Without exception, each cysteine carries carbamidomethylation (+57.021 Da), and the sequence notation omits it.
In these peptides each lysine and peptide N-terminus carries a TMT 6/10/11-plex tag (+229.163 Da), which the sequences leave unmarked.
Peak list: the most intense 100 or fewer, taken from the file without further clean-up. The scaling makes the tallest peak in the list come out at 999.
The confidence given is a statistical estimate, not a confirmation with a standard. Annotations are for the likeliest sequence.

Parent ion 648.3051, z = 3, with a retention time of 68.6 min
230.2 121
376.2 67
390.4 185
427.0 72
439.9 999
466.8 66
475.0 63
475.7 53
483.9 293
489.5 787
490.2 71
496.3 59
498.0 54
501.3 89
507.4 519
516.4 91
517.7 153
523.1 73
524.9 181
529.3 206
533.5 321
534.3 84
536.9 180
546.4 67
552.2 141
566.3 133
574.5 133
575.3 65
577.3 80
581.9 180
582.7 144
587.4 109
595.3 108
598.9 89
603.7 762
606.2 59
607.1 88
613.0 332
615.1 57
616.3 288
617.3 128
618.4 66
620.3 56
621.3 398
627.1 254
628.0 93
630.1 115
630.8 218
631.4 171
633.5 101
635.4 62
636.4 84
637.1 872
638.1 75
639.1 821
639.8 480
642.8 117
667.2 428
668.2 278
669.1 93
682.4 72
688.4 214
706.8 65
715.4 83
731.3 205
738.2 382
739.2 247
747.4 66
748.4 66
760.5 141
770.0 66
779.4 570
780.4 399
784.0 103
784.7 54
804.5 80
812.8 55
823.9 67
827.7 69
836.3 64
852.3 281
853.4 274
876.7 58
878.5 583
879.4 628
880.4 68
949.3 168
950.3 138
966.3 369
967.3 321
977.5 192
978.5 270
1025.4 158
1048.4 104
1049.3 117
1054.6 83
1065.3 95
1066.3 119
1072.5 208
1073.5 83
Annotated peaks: y8 2+ at 483.9; b7 2+ at 489.5; y9 2+ at 533.5; b8 2+ at 546.4; y4 at 552.2; b9 2+ at 603.7; b4 at 616.3; b4 isotope at 617.3; b10 2+ at 639.1; y5 at 667.2; y6 at 738.2; b5 at 779.4; y7 at 852.3; b6 at 878.5; y8-NH3 at 949.3; y8 at 966.3; b7 at 977.5; y9-NH3 at 1048.4; y9 at 1065.3
Sequence: DLSAYVVNNADDM[Oxidation]DR
Assignment confidence: almost certain, 99%
Bonds covered: 8 of 14 | From protein: Kinesin-like protein KIF3A (KIF3A, Q9Y496) | Residues the ladder does not order: D1-A4, D12-R15

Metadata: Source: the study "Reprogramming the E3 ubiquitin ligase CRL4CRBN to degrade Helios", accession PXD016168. Source organism: Homo sapiens. Recorded for this sample: run type: fraction series; strain: Jurkat; material: cells; health: T-cell acute lymphoblastic leukemia cell line; time: 4 hours; tmt channels: vehicle (DMSO) x3, ALV1 1 µM, ALV2 1 µM; fraction: 5. Proteolysis was carried out with trypsin. Note that the data were acquired on Orbitrap Fusion Lumos with CID fragmentation. Low-resolution MS/MS; allow 0.5 m/z on fragment masses.